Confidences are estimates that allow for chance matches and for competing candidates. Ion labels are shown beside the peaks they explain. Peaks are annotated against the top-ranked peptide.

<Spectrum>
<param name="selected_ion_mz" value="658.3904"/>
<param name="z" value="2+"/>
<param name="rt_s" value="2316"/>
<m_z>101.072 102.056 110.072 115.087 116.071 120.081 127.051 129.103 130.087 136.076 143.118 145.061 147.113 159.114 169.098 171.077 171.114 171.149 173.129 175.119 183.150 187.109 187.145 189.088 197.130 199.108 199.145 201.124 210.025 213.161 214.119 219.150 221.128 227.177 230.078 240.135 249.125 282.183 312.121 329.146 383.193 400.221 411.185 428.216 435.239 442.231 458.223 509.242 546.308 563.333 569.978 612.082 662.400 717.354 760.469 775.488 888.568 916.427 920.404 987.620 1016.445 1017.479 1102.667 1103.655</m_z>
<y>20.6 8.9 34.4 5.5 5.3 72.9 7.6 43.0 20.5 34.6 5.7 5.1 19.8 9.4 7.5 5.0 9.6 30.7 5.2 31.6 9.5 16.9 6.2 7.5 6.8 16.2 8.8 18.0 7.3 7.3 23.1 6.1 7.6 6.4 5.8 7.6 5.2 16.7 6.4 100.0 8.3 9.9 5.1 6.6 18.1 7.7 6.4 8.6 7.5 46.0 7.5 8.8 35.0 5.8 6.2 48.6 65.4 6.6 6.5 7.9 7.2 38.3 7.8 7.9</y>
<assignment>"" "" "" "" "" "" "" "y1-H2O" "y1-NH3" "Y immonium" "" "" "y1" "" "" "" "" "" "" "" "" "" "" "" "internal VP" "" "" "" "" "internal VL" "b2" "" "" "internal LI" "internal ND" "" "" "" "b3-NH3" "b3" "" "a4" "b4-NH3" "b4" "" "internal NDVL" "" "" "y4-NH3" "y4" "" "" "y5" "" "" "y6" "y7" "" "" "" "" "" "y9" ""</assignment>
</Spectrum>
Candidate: VNDVLIVPYRK (0.99)
PTMs: none
Molecular formula: C61H102N16O16
Calculated mass: 1314.7660 Da
Backbone bonds with an ion: 7 of 10
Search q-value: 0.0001
Source protein: Zinc finger protein 638 (ZNF638, Q14966)
Location: 703-713
Organism: Homo sapiens
Precursor neutral mass: 1314.766 Da

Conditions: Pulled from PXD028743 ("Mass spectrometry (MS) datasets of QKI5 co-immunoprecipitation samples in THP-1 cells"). Sample source (organism): Homo sapiens. Experimental condition: strain: THP-1; material: nuclear lysate; treatment: anti-QKI5 immunoprecipitation. Proteins were subjected to digestion with trypsin. Spectra were acquired by HCD fragmentation; the instrument was Q Exactive.